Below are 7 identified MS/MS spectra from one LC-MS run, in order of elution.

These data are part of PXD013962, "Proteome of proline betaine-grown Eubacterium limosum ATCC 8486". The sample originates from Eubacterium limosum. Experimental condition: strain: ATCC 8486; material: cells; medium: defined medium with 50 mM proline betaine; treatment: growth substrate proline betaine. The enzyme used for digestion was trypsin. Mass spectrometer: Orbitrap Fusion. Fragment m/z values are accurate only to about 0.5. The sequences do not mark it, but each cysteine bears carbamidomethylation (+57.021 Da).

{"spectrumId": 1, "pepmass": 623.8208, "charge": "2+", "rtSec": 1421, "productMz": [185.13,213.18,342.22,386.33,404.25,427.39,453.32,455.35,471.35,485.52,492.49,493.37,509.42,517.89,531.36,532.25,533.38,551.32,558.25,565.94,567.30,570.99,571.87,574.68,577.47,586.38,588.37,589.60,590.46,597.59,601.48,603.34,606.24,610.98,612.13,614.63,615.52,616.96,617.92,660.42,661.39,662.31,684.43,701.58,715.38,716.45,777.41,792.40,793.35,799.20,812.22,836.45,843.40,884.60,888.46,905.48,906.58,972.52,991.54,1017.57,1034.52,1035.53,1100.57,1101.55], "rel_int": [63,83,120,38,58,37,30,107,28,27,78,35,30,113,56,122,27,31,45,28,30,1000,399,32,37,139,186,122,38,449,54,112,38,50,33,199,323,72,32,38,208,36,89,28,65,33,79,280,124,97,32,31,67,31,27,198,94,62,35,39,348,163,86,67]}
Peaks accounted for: 404.25: y3 +EQK; 532.25: y4 +Q; 661.39: y5 +E; 792.40: y6 +M; 905.48: y7 +I; 453.32: y7^2; 1034.52: y8 +E; 517.89: y8^2; 567.30: y9^2 +V; 213.18: b2 +LV; 342.22: b3 +E; 455.35: b4 +I; 586.38: b5 +M; 715.38: b6 +E; 843.40: b7 +Q; 972.52: b8 +E; 1100.57: b9 +Q; 386.33: y3-H2O; 888.46: y7-NH3; 1017.57: y8-NH3; 185.13: a2; 427.39: a4; 614.63: prec-H2O^2; 533.38: y4 isotope; 662.31: y5 isotope; 716.45: b6 isotope; 793.35: y6 isotope; 906.58: y7 isotope; 1035.53: y8 isotope; 1101.55: b9 isotope
Interpretation: LVEIMEQEQK (confidence 99%)
Share of listed intensity explained: 45%
Source protein: Peptide chain release factor 2 (prfB, A0ABT5UNG9)
Protein positions: 292-301
Order taken from the database: none

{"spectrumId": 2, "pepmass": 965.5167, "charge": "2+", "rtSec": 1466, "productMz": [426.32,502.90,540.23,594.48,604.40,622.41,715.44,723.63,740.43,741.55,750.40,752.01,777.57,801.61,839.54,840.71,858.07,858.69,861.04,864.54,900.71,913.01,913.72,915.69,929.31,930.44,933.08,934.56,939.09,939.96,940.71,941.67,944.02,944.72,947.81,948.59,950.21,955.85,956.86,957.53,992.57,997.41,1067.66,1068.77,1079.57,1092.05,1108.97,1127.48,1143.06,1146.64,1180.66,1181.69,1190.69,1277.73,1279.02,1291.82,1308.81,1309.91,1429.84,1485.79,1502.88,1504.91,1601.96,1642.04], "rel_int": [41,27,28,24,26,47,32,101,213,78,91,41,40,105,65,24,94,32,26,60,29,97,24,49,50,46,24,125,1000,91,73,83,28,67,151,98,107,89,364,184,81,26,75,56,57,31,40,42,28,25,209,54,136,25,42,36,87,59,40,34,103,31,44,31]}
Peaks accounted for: 426.32: y3 +HNR; 540.23: y4 +N; 740.43: y6 +SL; 839.54: y7 +V; 1067.66: y9 +EV; 1180.66: y10 +L; 1308.81: y11 +Q; 723.63: y12^2 +H; 1502.88: y13 +G; 752.01: y13^2; 1601.96: y14 +V; 801.61: y14^2; 858.07: y15^2 +L; 622.41: b6; 750.40: b7 +Q; 992.57: b9 +LE; 1190.69: b11 +VV; 1277.73: b12 +S; 1504.91: b14 +LN; 1642.04: b15 +H; 1485.79: y13-NH3; 604.40: b6-H2O; 594.48: a6; 956.86: prec-H2O^2; 741.55: y6 isotope; 840.71: y7 isotope; 1068.77: y9 isotope; 1181.69: y10 isotope; 1309.91: y11 isotope
Interpretation: NTLVGHQLEVVSLNHNR (confidence 99%)
Share of listed intensity explained: 44%
Source protein: Phenylalanine--tRNA ligase beta subunit (pheT, A0AAC9W4F7)
Protein positions: 556-572
Order taken from the database: N1-T2, N16-R17

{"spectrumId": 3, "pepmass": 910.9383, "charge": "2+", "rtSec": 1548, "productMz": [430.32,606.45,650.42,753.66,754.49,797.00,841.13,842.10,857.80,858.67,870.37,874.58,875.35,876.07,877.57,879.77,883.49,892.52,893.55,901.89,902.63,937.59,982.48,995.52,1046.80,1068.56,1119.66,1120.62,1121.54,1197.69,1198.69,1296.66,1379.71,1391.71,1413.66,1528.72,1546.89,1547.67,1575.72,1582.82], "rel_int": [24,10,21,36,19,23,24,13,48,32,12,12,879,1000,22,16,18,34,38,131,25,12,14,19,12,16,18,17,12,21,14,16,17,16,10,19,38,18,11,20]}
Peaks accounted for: 753.66: y6; 1197.69: y10; 1546.89: b14; 901.89: prec-H2O^2; 754.49: y6 isotope; 1198.69: y10 isotope
Interpretation: HTNTAVSDLEYSIDQK (confidence 90%)
Share of listed intensity explained: 9%
Source protein: MurR/RpiR family transcriptional regulator (B2M23_03395, A0AAC9QS02)
Protein positions: 103-118
Order taken from the database: H1-V6, S7-E10, Y11-D14, Q15-K16

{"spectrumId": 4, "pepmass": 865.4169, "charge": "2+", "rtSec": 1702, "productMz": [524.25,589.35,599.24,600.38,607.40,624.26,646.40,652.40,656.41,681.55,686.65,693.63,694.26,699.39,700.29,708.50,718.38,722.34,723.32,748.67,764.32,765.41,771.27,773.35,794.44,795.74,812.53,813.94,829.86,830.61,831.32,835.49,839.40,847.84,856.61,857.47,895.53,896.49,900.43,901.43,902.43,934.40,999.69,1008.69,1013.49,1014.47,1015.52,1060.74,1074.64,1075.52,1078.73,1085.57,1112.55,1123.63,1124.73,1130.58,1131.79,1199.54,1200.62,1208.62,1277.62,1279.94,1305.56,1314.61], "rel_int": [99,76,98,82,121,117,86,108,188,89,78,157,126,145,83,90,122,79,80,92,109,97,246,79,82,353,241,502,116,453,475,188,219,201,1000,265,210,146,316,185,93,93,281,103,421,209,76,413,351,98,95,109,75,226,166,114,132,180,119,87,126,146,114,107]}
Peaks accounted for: 524.25: y4; 652.40: y5 +Q; 723.32: y6 +A; 794.44: y7 +A; 895.53: y8 +T; 1008.69: y9 +I; 1123.63: y10 +D; 748.67: y14^2; 607.40: b6; 722.34: b7 +D; 835.49: b8 +I; 1078.73: b11 +TAA; 1305.56: b13 +QV; 589.35: b6-H2O; 856.61: prec-H2O^2; 896.49: y8 isotope; 1124.73: y10 isotope
Interpretation: AYTDGVDITAAQVYDK (confidence 99%)
Share of listed intensity explained: 26%
Order taken from the database: A1-Y2, T3-V6, Y14-K16

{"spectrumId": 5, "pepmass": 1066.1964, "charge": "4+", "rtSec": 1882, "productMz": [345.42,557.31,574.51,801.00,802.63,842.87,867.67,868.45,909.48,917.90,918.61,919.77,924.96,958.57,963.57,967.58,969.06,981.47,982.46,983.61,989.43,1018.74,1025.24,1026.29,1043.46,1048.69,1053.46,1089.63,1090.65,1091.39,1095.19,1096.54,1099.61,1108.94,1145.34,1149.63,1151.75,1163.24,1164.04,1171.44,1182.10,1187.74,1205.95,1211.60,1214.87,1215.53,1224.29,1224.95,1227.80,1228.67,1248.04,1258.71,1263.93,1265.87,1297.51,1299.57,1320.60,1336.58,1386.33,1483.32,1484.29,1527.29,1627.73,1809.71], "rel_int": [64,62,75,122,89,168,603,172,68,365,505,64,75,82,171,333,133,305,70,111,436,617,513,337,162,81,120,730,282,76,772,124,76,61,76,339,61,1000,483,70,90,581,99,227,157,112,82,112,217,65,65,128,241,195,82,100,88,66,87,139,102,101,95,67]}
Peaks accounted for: 1048.69: y9; 574.51: y10^2 +V; 867.67: y15^2; 967.58: y17^2 +VT; 1025.24: y18^2 +D; 1089.63: y19^2 +E; 1163.24: y20^2 +F; 1227.80: y21^2 +E; 1320.60: y23^2 +DA; 1483.32: y26^2 +PVE; 989.43: y26^3; 1263.93: y33^3; 981.47: b8; 1297.51: b11 +NDS; 1214.87: b21^2; 1258.71: y11-H2O; 557.31: b5-H2O; 917.90: y16^2 or y24-H2O^3; 1205.95: b21-H2O^2 or b21-NH3^2; 982.46: b8 isotope
Interpretation: ESQETQDYNDSPVEDAEFEDVTDENVEVGEEVDEDKK (confidence 90%)
Share of listed intensity explained: 43%
Source protein: Preprotein translocase subunit YajC (yajC, A0AAC9QTP5)
Protein positions: 112-148
Order taken from the database: E1-E4, T5-Y8, N9-S11, P12-E14, D15-A16, D23-E27, G29-K37

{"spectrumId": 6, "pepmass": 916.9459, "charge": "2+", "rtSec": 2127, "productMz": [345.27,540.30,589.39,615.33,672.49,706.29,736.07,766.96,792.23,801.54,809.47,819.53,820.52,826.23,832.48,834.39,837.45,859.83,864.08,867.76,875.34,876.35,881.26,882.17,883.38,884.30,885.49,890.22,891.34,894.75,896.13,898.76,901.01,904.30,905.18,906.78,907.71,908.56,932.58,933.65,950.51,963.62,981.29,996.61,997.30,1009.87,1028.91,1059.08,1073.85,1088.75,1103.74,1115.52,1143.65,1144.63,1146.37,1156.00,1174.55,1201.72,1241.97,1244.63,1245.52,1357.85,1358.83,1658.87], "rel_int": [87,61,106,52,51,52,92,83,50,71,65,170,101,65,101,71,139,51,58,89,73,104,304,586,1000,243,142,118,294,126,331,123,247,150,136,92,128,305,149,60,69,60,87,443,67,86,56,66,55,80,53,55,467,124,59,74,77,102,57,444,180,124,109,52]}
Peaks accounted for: 540.30: y4; 883.38: y7 +PMD; 996.61: y8 +L; 1143.65: y9 +F; 1244.63: y10 +T; 1357.85: y11 +L; 345.27: b3 +CLA; 589.39: b5 +ML; 837.45: b7 +TF; 950.51: b8 +L; 1658.87: b14; 736.07: y12-H2O^2; 672.49: b6-H2O; 819.53: b7-H2O; 932.58: b8-H2O; 809.47: a7; 820.52: b7-H2O isotope; 884.30: y7 isotope; 933.65: b8-H2O isotope; 1144.63: y9 isotope; 1245.52: y10 isotope; 1358.83: y11 isotope
Interpretation: CLAMLTFLPMDEVHR (confidence 99%)
Share of listed intensity explained: 46%
Source protein: Tyrosine--tRNA ligase (tyrS, A0ABT5USK4)
Protein positions: 264-278
Order taken from the database: C1-A3, P9-D11, E12-H14

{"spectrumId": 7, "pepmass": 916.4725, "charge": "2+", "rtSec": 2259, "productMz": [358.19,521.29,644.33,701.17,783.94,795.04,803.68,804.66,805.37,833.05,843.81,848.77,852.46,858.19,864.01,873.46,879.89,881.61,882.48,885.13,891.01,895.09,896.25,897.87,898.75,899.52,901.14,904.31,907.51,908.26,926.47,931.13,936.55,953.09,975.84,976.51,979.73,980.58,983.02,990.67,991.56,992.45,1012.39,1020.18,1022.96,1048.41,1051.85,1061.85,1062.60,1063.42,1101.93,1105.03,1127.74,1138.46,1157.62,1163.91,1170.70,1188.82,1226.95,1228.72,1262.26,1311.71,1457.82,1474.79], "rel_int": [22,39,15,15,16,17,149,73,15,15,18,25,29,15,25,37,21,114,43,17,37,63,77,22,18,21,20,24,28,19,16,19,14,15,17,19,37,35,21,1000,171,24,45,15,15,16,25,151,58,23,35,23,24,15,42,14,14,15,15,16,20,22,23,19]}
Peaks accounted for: 358.19: y3 +PNK; 521.29: y4 +Y; 1127.74: y9; 1474.79: b13; 1457.82: b13-NH3; 907.51: prec-H2O^2
Interpretation: ALGFNTTFQALFYPNK (confidence 90%)
Share of listed intensity explained: 5%
Source protein: Uncharacterized protein (B2M23_06675, A0AAC9QT78)
Protein positions: 327-342
Order taken from the database: A1-T7, F8-F12, P14-K16